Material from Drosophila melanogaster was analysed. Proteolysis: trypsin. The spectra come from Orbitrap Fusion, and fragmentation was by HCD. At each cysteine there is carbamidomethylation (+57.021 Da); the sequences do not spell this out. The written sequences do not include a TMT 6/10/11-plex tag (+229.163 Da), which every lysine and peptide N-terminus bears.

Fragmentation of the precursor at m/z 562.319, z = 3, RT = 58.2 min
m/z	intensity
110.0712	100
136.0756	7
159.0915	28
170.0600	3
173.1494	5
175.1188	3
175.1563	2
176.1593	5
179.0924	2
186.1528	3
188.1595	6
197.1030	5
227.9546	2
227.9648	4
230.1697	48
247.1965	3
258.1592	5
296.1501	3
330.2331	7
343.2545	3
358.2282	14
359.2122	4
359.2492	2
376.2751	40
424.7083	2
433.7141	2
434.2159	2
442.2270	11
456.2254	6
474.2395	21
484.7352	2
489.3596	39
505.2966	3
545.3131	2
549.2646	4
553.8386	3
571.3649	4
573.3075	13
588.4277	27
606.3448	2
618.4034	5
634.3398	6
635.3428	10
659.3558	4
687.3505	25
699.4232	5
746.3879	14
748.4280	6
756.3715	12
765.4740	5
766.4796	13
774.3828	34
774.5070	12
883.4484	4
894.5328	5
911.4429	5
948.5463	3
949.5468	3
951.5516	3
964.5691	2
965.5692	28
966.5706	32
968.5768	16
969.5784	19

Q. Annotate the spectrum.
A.
376.2751	y1 +K
489.3596	y2 +I
588.4277	y3 +V
774.5070	y4 +W
359.2122	b1 +E
474.2395	b2 +D
573.3075	b3 +V
687.3505	b4 +N
774.3828	b5 +S
911.4429	b6 +H
456.2254	b6^2
549.2646	b7^2 +W
359.2492	y1-NH3
894.5328	y5-NH3
756.3715	b5-H2O
545.3131	a3
659.3558	a4
746.3879	a5
883.4484	a6
110.0712	imm. H
159.0915	imm. W
230.1697	intact tag

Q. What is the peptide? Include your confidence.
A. EDVNSHWVIK [0.99]

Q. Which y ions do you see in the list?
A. y1, y2, y3 and y4.

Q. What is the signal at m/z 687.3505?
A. The ion observed at m/z 687.3505 is b4. It represents the first 4 residues (EDVN), charge 1+.